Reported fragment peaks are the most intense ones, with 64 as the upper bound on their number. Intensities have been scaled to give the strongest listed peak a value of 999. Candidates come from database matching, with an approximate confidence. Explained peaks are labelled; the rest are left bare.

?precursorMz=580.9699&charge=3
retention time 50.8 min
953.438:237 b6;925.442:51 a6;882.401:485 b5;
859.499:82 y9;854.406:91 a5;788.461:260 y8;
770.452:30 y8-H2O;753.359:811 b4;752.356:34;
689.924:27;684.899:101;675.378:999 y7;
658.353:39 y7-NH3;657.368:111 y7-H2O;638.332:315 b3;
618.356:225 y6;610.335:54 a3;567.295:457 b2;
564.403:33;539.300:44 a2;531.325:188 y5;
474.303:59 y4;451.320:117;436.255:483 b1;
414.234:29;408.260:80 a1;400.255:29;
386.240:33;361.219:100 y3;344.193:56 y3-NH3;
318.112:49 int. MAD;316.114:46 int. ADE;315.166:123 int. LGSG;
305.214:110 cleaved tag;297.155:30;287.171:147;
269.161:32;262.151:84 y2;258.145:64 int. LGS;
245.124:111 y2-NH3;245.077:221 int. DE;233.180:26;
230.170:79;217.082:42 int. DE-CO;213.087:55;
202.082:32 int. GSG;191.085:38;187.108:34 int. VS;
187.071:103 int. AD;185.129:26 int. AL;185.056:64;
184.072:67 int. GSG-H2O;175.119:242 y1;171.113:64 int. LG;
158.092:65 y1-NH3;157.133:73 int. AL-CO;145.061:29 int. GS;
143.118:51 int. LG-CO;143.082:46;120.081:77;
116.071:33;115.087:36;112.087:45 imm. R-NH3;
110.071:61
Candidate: [TMTpro]-MMADEALGSGLVSR
Confidence: 0.99
Mods: a TMTpro tag on the N-terminus
Elemental formula: C66[13C]7H126N18[15N]2O24S2
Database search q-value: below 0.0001
Protein match: Delta(3,5)-Delta(2,4)-dienoyl-CoA isomerase, mitochondrial (ECH1, Q13011)
Location: 232-245
Residues the ladder does not order: none

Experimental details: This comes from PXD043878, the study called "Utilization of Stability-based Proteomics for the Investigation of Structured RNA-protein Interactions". The origin of the sample is Homo sapiens. Conditions of this sample: strain: LNCaP; material: nuclear lysate. Protein digestion was performed with trypsin. The peptide ions were fragmented by HCD; the mass spectrometer was Orbitrap Exploris 480.